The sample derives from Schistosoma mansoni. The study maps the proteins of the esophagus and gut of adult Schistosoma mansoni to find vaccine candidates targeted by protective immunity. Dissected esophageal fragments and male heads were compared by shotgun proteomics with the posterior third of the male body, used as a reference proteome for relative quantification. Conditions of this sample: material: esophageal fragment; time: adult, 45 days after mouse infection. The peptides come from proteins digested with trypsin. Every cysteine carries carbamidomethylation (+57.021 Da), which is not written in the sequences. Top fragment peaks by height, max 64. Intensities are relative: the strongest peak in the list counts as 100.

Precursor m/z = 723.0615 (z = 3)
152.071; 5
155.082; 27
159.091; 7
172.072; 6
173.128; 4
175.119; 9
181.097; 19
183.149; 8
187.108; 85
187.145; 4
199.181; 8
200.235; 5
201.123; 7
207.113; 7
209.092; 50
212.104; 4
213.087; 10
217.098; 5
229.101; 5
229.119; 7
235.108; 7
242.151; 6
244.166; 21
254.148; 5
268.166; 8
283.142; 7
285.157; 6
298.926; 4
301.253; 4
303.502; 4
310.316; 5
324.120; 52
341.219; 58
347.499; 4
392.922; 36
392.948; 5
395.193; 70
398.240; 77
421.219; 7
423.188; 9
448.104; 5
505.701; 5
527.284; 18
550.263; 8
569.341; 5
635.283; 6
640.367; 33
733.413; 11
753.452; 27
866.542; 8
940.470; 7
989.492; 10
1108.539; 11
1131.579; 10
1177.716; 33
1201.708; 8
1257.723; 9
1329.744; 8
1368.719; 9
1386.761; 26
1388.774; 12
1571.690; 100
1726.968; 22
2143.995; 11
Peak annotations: y2 +PK = 244.166, y3 +P = 341.219, y4 +G = 398.240, y5 +E = 527.284, y6 +L = 640.367, y7 +L = 753.452, y8 +L = 866.542, y11 +PLT = 1177.716, y15 = 1726.968, b2-H2O = 209.092, b3-H2O = 324.120, b4-H2O = 423.188, int(TYR) = 421.219, int(ETYR) = 550.263
First choice: EPDVETYRPLTLLLEGPPK
Chance of being right: 0.99
Other contenders: n/a
Modifications: none; Molecular formula: C99H159N23O31; Monoisotopic mass: 2166.1572 Da; Share of listed intensity explained: 39%; Bond coverage: 9 of 18; Protein match: Vesicle-fusing ATPase (G4VMW9); Position in protein: 530-548; Organism: Schistosoma mansoni; Stretches of unproven order: E1-V4, E5-R8, P9-T11, P18-K19